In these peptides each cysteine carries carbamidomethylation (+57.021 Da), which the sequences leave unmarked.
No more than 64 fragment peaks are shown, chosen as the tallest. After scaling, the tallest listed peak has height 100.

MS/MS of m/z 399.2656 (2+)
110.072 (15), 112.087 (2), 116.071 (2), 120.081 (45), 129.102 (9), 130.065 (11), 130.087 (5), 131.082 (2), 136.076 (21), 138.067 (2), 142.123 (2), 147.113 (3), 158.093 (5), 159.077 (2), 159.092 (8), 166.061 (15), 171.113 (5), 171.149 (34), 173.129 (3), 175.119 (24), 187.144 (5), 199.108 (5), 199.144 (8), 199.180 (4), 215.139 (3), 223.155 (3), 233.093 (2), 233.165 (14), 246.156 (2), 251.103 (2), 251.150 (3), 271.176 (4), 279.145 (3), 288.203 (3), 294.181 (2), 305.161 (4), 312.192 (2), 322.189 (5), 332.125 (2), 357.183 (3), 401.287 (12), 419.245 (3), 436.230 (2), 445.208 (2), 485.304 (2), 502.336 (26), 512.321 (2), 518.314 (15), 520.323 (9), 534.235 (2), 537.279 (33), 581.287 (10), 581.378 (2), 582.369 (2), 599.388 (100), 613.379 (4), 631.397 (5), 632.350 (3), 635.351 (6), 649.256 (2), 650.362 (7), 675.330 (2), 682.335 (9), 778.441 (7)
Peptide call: VVPTLLR (0.99)
PTMs: none; Chemical formula: C37H68N10O9; Precursor mass error: -0.5 ppm; Share of listed intensity explained: 41%; Bonds covered: 5 of 6; Protein match: J domain-containing protein (Tb10.6k15.1690, Q38A91); Residues: 397-403; Taxon: Trypanosoma brucei; Measured neutral mass: 796.517 Da
Peak assignments: 599.388 y_5 | 171.149 a_2 | 502.336 y_4 | 175.119 y_1 | 401.287 y_3 | 199.144 b_2 | 158.093 y_1-NH3 | 271.176 y_2-NH3 | 288.203 y_2 | 112.087 immonium R-NH3 | 294.181 int. PTL-H2O | 581.378 y_5-H2O | 485.304 y_4-NH3 | 312.192 int. PTL

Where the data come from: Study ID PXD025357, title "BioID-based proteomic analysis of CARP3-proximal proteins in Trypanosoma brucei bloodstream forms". The sample was prepared from Trypanosoma brucei. Conditions of this sample: material: cells; time: bloodstream form. Proteins were subjected to digestion with trypsin. Instrument for these spectra: Q Exactive. Processing: isotope clusters collapsed and converted to charge 1; other peaks left as measured.